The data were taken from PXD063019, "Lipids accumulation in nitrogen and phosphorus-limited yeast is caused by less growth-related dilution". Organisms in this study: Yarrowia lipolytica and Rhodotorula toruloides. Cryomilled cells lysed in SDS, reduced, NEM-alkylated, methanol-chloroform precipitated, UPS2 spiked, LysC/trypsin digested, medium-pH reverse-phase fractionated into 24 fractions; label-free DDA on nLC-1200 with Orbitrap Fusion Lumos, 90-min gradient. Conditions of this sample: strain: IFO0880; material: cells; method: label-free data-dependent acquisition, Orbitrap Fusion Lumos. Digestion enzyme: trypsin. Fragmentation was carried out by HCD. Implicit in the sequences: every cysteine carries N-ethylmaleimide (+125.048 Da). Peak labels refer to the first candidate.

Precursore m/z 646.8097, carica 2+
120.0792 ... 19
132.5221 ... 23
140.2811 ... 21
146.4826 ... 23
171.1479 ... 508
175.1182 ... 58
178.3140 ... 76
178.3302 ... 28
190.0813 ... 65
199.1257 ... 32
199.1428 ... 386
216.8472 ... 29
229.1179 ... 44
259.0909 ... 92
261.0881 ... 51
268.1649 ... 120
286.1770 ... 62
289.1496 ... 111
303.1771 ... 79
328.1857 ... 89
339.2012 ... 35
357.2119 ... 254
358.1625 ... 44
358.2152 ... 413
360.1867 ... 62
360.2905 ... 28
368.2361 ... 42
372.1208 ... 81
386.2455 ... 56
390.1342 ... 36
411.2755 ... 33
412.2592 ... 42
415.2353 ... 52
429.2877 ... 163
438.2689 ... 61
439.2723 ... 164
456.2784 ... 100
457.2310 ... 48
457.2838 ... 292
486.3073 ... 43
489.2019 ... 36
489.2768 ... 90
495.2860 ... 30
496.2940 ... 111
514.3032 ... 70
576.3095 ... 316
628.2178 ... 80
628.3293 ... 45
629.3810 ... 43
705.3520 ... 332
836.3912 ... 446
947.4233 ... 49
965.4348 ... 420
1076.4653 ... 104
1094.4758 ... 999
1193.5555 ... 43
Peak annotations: y1 = 175.1182 | y2 = 303.1771 | y4 = 489.2768 | y5 = 576.3095 | y6 = 705.3520 | y7 = 836.3912 | y8 = 965.4348 | y9 = 1094.4758 | b2 = 199.1428 | b3 = 328.1857 | b4 = 457.2310 | y8-H2O = 947.4233 | y9-H2O = 1076.4653 | a2 = 171.1479 | VE internal = 229.1179 | EE internal = 259.0909 | EM internal = 261.0881 | VEE internal = 358.1625 | EEM-H2O internal = 372.1208 | EEM internal = 390.1342 | VEEM internal = 489.2019
Proposed peptides: {"VVEEMESSVQR": "almost certain, 99%"}
Mods: none
Molecular formula: C52H89N15O21S
Theoretical neutral mass: 1291.6078 Da
Error: -2.3 ppm
Cleavages seen: 8 of 10
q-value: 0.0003
Neutral mass: 1291.605 Da
Residues the ladder does not order: S8-V9